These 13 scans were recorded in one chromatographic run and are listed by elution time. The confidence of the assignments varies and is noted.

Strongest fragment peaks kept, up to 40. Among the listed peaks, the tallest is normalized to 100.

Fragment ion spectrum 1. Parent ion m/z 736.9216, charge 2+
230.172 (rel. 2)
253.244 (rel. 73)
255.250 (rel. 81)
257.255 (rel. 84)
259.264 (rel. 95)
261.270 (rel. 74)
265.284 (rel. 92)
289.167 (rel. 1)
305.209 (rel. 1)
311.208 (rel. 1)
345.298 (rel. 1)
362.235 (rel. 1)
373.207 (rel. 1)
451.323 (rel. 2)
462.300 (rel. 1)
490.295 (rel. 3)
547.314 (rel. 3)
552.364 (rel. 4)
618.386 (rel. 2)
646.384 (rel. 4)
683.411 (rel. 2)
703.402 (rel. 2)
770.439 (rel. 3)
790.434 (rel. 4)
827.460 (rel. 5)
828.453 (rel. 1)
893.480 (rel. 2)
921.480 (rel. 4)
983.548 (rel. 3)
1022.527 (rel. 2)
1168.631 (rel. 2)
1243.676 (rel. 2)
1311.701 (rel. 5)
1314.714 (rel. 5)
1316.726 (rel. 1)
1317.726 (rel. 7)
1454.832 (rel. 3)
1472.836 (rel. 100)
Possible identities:
1. [TMTpro]-GGAGVGSMTK[TMTpro] (probable)
Precursor neutral mass: 1471.829 Da
Order not shown by the fragments: G2-A3
Fragment ions: y1 451.32 | y2 552.36 | y3 683.41 | y4 770.44 | y5 827.46 | y7 983.55 | b1 362.24 | b3 490.30 | b4 547.31 | b5 646.38 | b6 703.40 | b7 790.43 | b8 921.48 | b9 1022.53 | a3 462.30 | a5 618.39 | a8 893.48 | p 1472.84

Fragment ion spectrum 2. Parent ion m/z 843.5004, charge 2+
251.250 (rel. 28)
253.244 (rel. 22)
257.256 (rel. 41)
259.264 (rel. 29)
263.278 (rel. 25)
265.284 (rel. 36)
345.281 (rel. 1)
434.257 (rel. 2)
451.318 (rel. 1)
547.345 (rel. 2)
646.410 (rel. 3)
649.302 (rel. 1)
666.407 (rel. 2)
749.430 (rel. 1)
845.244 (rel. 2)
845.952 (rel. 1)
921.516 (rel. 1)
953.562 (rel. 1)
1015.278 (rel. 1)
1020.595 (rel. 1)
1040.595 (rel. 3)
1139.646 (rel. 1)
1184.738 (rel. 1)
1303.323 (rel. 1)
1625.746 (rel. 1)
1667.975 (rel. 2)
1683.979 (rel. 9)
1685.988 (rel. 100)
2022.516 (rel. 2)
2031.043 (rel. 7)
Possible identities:
1. [TMTpro]-ELVSSTVSGAK[TMTpro] (probable)
Precursor neutral mass: 1684.986 Da
Order not shown by the fragments: S5-T6, S8-A10
Fragment ions: y1 451.32 | y4 666.41 | y7 953.56 | y8 1040.60 | y9 1139.65 | b1 434.26 | b2 547.35 | b3 646.41 | b6 921.52 | b7 1020.60 | p 1685.99

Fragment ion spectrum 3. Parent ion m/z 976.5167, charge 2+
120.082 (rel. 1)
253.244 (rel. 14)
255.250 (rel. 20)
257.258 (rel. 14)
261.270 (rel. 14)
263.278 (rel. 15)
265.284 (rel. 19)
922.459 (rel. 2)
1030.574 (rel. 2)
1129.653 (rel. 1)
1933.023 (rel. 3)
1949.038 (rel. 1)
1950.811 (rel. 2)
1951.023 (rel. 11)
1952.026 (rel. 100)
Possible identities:
1. [TMTpro]-GNESMVFETTTK[TMTpro] (possible)
Precursor neutral mass: 1951.019 Da
Fragment ions: y6 1030.57 | y7 1129.65 | b6 922.46 | p 1952.03 | imm. F 120.08

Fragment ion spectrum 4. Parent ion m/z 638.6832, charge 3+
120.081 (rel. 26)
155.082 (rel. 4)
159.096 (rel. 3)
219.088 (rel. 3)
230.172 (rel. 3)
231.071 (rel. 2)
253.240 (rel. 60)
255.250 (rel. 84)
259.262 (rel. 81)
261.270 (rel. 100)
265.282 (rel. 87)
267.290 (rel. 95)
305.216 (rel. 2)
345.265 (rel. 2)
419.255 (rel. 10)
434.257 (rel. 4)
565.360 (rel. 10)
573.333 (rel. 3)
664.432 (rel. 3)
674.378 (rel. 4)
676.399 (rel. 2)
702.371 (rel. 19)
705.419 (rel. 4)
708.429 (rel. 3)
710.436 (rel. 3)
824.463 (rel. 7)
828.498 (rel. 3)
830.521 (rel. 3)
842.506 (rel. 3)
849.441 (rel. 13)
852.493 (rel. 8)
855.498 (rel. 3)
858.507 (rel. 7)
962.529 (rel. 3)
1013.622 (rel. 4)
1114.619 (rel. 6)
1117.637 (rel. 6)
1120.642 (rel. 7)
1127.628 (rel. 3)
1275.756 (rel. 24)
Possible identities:
1. [TMTpro]-NPGEFLQC[Carbamidomethyl]VNK[TMTpro] (probable)
Precursor neutral mass: 1913.028 Da
Order not shown by the fragments: P2-G3, N10-K11
Fragment ions: y2 565.36 | y3 664.43 | y4 824.46 | b1 419.26 | b3 573.33 | b4 702.37 | b5 849.44 | b6 962.53 | a4 674.38 | imm. F 120.08 | whole tag 305.22

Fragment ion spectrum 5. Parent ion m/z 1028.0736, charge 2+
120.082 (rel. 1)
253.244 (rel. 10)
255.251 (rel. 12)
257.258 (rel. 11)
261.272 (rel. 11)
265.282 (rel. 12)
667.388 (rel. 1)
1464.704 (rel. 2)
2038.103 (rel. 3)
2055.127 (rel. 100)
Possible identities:
1. [TMTpro]-ALALNC[Carbamidomethyl]DNVISEK[TMTpro] (possible)
Precursor neutral mass: 2054.133 Da
Fragment ions: y3 667.39 | p 2055.13

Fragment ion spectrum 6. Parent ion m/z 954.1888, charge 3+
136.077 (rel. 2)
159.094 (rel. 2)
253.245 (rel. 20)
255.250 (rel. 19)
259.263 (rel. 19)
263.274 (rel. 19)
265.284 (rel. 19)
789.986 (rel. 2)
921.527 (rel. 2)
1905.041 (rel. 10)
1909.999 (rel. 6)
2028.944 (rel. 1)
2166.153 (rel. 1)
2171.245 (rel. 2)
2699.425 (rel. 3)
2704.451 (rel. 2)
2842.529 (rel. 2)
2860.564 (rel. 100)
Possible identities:
1. [TMTpro]-AQADWEGGYPEIIK[TMTpro]ENK[TMTpro] (possible)
Precursor neutral mass: 2859.545 Da
Fragment ions: y8(2+) 789.99 | p 2860.56 | imm. Y 136.08 | imm. W 159.09

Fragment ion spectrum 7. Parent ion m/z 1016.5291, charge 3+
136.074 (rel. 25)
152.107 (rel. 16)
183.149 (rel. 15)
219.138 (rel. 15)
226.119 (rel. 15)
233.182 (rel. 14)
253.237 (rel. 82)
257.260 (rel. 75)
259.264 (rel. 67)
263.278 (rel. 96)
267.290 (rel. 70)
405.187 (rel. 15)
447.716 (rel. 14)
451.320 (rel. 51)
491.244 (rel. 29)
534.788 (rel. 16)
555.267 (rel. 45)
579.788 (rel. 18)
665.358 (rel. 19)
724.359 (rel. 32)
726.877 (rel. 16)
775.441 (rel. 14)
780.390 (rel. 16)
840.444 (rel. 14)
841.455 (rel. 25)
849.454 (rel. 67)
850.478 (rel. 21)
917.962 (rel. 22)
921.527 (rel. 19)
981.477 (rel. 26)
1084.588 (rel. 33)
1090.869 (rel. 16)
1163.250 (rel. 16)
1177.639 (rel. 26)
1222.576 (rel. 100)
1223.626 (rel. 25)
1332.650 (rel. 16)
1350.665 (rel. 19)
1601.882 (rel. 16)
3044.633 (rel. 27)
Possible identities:
1. [TMTpro]-MTQNDSQLQPIQFQYQDNIK[TMTpro] (probable)
Precursor neutral mass: 3046.565 Da
Order not shown by the fragments: M1-Q3, N4-S6, Q7-Q9, P10-Q14, Q16-I19
Fragment ions: y1 451.32 | y5 921.53 | y6 1084.59 | y11(2+) 849.45 | b3 665.36 | b6 981.48 | b9 1350.67 | y11-H2O(2+) 840.44 | b9-H2O 1332.65 | imm. Y 136.07

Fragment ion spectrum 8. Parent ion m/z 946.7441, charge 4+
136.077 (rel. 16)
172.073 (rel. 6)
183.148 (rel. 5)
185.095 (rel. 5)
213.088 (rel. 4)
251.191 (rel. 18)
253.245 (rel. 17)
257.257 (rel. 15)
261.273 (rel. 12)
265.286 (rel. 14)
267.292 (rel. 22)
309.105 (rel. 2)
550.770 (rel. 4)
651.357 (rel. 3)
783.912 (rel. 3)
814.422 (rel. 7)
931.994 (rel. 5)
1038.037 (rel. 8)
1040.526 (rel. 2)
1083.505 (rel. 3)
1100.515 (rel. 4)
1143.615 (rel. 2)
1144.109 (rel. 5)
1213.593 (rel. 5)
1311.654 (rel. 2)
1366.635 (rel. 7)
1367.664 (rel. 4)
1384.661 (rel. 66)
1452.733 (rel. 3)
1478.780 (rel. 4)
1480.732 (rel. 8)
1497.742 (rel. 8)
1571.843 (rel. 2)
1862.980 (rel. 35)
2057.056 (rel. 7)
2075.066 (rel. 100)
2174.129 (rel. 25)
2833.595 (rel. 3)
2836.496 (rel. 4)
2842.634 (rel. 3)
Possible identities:
1. [TMTpro]-ASSTYNGDLNGLLVPDPLSSGDGNSTSK[TMTpro]PGVR (probable)
Precursor neutral mass: 3782.947 Da
Order not shown by the fragments: A1-T4, N6-D8, N10-G11, P15-D16, P17-S20, G21-R32
Fragment ions: y12 1478.78 | y16 1862.98 | y16(2+) 931.99 | y18 2075.07 | y18(2+) 1038.04 | y19 2174.13 | y20(2+) 1144.11 | b4 651.36 | b5 814.42 | b8 1100.52 | b9 1213.59 | b11 1384.66 | b12 1497.74 | y18-H2O 2057.06 | internal PD 213.09 | imm. Y 136.08

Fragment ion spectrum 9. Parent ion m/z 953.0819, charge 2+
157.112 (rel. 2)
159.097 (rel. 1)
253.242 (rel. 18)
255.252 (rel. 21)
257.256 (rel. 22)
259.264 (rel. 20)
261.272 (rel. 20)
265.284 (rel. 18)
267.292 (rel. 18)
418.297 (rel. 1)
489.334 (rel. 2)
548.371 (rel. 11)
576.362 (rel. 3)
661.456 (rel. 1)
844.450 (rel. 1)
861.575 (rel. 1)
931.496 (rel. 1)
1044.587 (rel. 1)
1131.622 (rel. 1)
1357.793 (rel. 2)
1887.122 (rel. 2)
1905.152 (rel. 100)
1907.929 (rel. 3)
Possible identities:
1. [TMTpro]-LASPEEISLLPK[TMTpro] (probable)
Precursor neutral mass: 1904.149 Da
Order not shown by the fragments: P4-E6, P11-K12
Fragment ions: y2 548.37 | y3 661.46 | y5 861.58 | b1 418.30 | b2 489.33 | b3 576.36 | b6 931.50 | b7 1044.59 | b8 1131.62 | b10 1357.79 | p 1905.15

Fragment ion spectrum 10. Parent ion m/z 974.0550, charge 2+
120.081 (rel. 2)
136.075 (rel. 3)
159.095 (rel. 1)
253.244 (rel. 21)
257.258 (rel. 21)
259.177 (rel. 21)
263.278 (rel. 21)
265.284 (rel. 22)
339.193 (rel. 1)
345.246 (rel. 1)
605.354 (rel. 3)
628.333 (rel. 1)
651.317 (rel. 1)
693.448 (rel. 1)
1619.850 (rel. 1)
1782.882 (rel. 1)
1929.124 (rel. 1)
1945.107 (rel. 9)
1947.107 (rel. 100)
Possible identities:
1. [TMTpro]-AASAPYFEILEK[TMTpro] (possible)
Precursor neutral mass: 1946.095 Da
Fragment ions: y3 693.45 | b4 605.35 | p 1947.11 | imm. F 120.08 | imm. Y 136.08

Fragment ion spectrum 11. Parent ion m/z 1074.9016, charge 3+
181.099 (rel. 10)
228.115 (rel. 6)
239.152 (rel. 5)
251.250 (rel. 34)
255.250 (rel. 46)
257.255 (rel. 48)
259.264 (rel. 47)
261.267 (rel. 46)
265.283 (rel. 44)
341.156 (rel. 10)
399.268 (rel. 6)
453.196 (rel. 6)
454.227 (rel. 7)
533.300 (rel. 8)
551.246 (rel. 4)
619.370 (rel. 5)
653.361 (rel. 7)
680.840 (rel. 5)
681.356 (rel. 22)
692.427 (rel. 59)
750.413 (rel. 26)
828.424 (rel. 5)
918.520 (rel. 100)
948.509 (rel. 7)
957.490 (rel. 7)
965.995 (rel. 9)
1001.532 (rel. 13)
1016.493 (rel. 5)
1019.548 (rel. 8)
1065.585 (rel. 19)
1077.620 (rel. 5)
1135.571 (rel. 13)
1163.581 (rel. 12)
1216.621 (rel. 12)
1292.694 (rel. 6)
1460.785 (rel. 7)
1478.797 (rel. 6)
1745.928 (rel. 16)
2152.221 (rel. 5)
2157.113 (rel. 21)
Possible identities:
1. [TMTpro]-AVGSMPTAGSAGSVPENLNLFPEPGSK[TMTpro] (probable)
Precursor neutral mass: 3221.683 Da
Order not shown by the fragments: A1-S4, P6-T7, G9-V14, P15-L18, N19-L20, P22-E23, P24-K27
Fragment ions: y4 692.43 | y6 918.52 | y7 1065.59 | y7(2+) 533.30 | y9 1292.69 | y13 1745.93 | b4 619.37 | b5 750.41 | b7 948.51 | b8 1019.55 | b8-H2O 1001.53 | b11-H2O 1216.62 | internal PENL 454.23 | internal PENLNL 681.36

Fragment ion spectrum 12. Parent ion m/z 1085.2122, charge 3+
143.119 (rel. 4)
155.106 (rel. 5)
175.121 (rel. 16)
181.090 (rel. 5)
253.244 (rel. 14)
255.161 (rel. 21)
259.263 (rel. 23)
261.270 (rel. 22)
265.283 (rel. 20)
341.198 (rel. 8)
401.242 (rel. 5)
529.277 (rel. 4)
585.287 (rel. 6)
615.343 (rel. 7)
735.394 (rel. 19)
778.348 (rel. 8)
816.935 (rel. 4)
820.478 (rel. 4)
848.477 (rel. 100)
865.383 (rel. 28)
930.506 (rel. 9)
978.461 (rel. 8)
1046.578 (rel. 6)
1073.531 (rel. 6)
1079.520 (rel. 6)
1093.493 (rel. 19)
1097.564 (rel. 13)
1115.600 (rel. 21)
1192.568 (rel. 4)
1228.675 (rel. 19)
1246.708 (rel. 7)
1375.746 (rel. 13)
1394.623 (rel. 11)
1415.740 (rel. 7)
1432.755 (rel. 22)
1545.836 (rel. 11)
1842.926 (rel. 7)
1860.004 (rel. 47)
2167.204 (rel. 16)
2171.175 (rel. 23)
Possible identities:
1. [TMTpro]-TQSNLPTSLEGLSNLSDVDLSC[Carbamidomethyl]NDLTR (confident)
Precursor neutral mass: 3252.615 Da
Order not shown by the fragments: T1-N4, P6-T7, S8-L9, S13-L15, S16-D17, C22-T26
Fragment ions: y1 175.12 | y6 778.35 | y7 865.38 | y8 978.46 | y9 1093.49 | y10 1192.57 | y12 1394.62 | b4 735.39 | b5 848.48 | b7 1046.58 | b9 1246.71 | b10 1375.75 | b11 1432.76 | b12 1545.84 | b15 1860.00 | b8-H2O 1115.60 | b9-H2O 1228.68 | b11-NH3 1415.74 | a5 820.48 | p-NH3(3+) 1079.52 | internal PTSLEG 585.29

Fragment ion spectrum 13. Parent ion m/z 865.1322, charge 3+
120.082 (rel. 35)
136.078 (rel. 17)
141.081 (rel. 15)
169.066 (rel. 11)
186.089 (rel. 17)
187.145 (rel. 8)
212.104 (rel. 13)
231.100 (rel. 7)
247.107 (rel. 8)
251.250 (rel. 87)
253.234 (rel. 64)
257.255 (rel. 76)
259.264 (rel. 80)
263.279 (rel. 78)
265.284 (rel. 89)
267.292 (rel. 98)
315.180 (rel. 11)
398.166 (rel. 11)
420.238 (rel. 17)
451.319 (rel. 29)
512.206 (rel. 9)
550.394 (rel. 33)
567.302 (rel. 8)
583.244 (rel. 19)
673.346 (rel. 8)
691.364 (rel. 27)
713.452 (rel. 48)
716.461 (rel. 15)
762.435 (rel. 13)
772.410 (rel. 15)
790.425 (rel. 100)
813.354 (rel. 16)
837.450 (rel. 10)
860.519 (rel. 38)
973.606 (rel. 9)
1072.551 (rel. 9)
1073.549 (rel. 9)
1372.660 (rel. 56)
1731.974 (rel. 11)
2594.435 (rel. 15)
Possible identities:
1. [TMTpro]-DPSSVPNADNAFTLFYVK[TMTpro] (confident)
Precursor neutral mass: 2592.375 Da
Order not shown by the fragments: P2-S4, P6-A8, D9-A11, F12-T13
Fragment ions: y1 451.32 | y2 550.39 | y3 713.45 | y4 860.52 | y5 973.61 | b1 420.24 | b4 691.36 | b5 790.43 | b8 1072.55 | b11 1372.66 | b4-H2O 673.35 | b5-H2O 772.41 | a5 762.44 | internal PNAD 398.17 | internal PNADN 512.21 | internal PNADNA 583.24 | imm. F 120.08 | imm. Y 136.08 | b8 iso1 1073.55

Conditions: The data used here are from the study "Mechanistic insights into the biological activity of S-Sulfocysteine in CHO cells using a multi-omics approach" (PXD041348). Organism of origin: Cricetulus griseus. Experimental condition: run type: fraction series; strain: CHO-K1 GS; material: cells; extract: tryptic peptides, high pH reversed-phase fraction; fraction: fraction 3. Protein digestion was performed with trypsin. Acquired on timsTOF Pro.